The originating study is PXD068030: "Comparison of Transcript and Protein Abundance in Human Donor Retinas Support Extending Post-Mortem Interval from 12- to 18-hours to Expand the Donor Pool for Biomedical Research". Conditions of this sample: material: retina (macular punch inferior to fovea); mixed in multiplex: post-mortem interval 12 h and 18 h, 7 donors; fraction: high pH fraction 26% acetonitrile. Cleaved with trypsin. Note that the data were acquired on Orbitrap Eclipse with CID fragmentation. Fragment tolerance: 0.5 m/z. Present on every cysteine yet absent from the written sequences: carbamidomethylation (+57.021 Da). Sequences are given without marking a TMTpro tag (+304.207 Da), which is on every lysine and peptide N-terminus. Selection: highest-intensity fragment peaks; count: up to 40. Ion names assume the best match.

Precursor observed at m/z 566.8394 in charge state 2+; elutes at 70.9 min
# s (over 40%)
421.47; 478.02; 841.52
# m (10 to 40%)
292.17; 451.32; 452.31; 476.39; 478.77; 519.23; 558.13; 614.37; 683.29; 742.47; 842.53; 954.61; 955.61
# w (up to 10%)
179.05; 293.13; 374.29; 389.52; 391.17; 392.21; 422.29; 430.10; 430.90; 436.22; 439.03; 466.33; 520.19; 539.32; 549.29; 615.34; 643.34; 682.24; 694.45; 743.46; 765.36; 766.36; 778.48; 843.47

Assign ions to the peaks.
179.05 → y1
292.17 → y2
391.17 → y3
392.21 → y3 13C
558.13 → precursor-H2O++
643.34 → b4
742.47 → b5
841.52 → b6
954.61 → b7

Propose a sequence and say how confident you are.
- GAPLVVIC, high, 98%